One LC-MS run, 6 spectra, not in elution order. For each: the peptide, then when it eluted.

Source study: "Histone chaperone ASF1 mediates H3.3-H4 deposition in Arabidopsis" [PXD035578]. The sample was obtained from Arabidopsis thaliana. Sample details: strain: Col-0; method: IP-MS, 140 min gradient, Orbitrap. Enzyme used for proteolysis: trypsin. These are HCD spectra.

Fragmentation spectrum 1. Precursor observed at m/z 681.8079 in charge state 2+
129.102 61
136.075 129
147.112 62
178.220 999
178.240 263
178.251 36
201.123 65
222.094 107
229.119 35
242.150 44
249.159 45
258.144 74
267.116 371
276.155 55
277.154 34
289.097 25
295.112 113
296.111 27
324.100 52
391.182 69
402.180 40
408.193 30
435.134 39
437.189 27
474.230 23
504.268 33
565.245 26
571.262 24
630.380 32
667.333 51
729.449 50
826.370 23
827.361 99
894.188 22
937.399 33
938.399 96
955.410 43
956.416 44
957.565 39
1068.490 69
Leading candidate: MYLQC(cam)YIN(deam)EK, 0.99
Annotation:
129.102 61 y1-H2O
136.075 129 imm. Y
147.112 62 y1
178.220 999 ?
178.240 263 ?
178.251 36 ?
201.123 65 ?
222.094 107 ?
229.119 35 ?
242.150 44 ?
249.159 45 ?
258.144 74 y2-H2O
267.116 371 a2
276.155 55 y2
277.154 34 ?
289.097 25 ?
295.112 113 b2
296.111 27 ?
324.100 52 ?
391.182 69 y3
402.180 40 int. LQC(cam)
408.193 30 b3
435.134 39 ?
437.189 27 ?
474.230 23 ?
504.268 33 y4
565.245 26 int. YLQC(cam)
571.262 24 ?
630.380 32 ?
667.333 51 y5
729.449 50 ?
826.370 23 ?
827.361 99 y6
894.188 22 ?
937.399 33 y7-H2O
938.399 96 y7-NH3
955.410 43 y7
956.416 44 y7 isotope
957.565 39 ?
1068.490 69 y8
Eluted at 76.1 min

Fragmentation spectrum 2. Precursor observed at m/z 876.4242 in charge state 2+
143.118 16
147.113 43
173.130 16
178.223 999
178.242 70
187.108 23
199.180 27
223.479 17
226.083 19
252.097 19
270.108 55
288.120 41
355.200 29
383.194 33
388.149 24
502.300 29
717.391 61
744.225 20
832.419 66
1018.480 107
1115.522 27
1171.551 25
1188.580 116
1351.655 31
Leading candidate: EASLYGLGEN(deam)SQANGIK, 0.95
Annotation:
143.118 16 ?
147.113 43 y1
173.130 16 ?
178.223 999 ?
178.242 70 ?
187.108 23 ?
199.180 27 ?
223.479 17 ?
226.083 19 ?
252.097 19 ?
270.108 55 b3-H2O
288.120 41 b3
355.200 29 ?
383.194 33 b4-H2O
388.149 24 ?
502.300 29 y5
717.391 61 y7
744.225 20 ?
832.419 66 y8
1018.480 107 y10
1115.522 27 ?
1171.551 25 y12-NH3
1188.580 116 y12
1351.655 31 y13
Eluted at 69.0 min

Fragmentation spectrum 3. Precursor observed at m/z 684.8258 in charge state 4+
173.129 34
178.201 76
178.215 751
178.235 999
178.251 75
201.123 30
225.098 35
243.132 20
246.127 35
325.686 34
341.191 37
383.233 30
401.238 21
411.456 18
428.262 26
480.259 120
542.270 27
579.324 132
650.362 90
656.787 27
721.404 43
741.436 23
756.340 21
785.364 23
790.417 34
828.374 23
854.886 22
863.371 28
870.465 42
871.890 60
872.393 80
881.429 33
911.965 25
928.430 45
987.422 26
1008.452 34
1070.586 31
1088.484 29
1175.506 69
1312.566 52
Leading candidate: HSAALVAAC(cam)ISTIEHSTW(ox)NESNHGK, 0.90
Annotation:
173.129 34 ?
178.201 76 ?
178.215 751 ?
178.235 999 ?
178.251 75 ?
201.123 30 ?
225.098 35 b2
243.132 20 ?
246.127 35 ?
325.686 34 b7^2
341.191 37 y3
383.233 30 ?
401.238 21 ?
411.456 18 ?
428.262 26 ?
480.259 120 b5
542.270 27 y5
579.324 132 b6
650.362 90 b7
656.787 27 y11^2
721.404 43 b8
741.436 23 ?
756.340 21 ?
785.364 23 y7
790.417 34 ?
828.374 23 y14^2
854.886 22 ?
863.371 28 y15-NH3^2
870.465 42 ?
871.890 60 y15^2
872.393 80 y15^2 isotope
881.429 33 b9
911.965 25 ?
928.430 45 y16^2
987.422 26 y8
1008.452 34 y17^2
1070.586 31 ?
1088.484 29 y9
1175.506 69 y10
1312.566 52 y11
Eluted at 83.8 min

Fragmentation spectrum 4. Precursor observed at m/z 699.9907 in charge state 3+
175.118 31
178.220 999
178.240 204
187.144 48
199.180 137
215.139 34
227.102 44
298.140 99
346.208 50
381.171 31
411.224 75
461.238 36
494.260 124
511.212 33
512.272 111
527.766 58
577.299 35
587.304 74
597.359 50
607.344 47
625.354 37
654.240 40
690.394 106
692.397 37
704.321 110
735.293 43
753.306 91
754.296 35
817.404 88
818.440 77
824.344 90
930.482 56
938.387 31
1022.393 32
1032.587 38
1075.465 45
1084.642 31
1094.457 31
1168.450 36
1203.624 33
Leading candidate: EHEEEVANTELLNEN(deam)GAAK, 0.98
Annotation:
175.118 31 ?
178.220 999 ?
178.240 204 ?
187.144 48 ?
199.180 137 ?
215.139 34 ?
227.102 44 ?
298.140 99 ?
346.208 50 y4
381.171 31 ?
411.224 75 ?
461.238 36 y5
494.260 124 ?
511.212 33 b9-H2O^2
512.272 111 ?
527.766 58 ?
577.299 35 ?
587.304 74 ?
597.359 50 ?
607.344 47 ?
625.354 37 ?
654.240 40 b5
690.394 106 ?
692.397 37 ?
704.321 110 y7
735.293 43 b6-H2O
753.306 91 b6
754.296 35 ?
817.404 88 y8
818.440 77 ?
824.344 90 b7
930.482 56 y9
938.387 31 b8
1022.393 32 b9-NH3
1032.587 38 ?
1075.465 45 ?
1084.642 31 ?
1094.457 31 ?
1168.450 36 ?
1203.624 33 ?
Eluted at 50.5 min

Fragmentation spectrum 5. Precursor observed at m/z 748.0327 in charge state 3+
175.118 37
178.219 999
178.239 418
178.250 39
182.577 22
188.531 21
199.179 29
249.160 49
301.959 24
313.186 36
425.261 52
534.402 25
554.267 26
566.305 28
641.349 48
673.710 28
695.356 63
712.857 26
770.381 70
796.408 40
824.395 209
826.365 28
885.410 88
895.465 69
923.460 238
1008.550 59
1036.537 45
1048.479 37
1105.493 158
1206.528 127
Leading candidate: RYFVEEVITGYDETDLHR, 0.99
Annotation:
175.118 37 y1
178.219 999 ?
178.239 418 ?
178.250 39 ?
182.577 22 ?
188.531 21 ?
199.179 29 ?
249.160 49 ?
301.959 24 ?
313.186 36 ?
425.261 52 y3
534.402 25 ?
554.267 26 ?
566.305 28 b4
641.349 48 y5
673.710 28 ?
695.356 63 b5
712.857 26 ?
770.381 70 y6
796.408 40 ?
824.395 209 b6
826.365 28 ?
885.410 88 y7
895.465 69 a7
923.460 238 b7
1008.550 59 a8
1036.537 45 b8
1048.479 37 y8
1105.493 158 y9
1206.528 127 y10
Eluted at 92.8 min

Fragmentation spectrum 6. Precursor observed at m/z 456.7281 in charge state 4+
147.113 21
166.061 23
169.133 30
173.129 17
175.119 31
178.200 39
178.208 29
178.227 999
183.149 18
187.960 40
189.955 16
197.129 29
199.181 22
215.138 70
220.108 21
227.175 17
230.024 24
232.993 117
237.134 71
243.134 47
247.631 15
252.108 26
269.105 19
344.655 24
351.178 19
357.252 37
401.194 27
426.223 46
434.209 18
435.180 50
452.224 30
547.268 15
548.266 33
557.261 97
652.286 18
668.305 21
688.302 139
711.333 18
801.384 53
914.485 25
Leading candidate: VHNTSELELLMMHNR, 0.99
Annotation:
147.113 21 ?
166.061 23 ?
169.133 30 ?
173.129 17 ?
175.119 31 y1
178.200 39 ?
178.208 29 ?
178.227 999 ?
183.149 18 ?
187.960 40 ?
189.955 16 ?
197.129 29 ?
199.181 22 ?
215.138 70 ?
220.108 21 ?
227.175 17 ?
230.024 24 ?
232.993 117 ?
237.134 71 b2
243.134 47 ?
247.631 15 ?
252.108 26 ?
269.105 19 ?
344.655 24 y5^2
351.178 19 b3
357.252 37 ?
401.194 27 y6^2
426.223 46 y3
434.209 18 b4-H2O
435.180 50 ?
452.224 30 b4
547.268 15 ?
548.266 33 ?
557.261 97 y4
652.286 18 ?
668.305 21 b6
688.302 139 y5
711.333 18 ?
801.384 53 y6
914.485 25 y7
Eluted at 70.5 min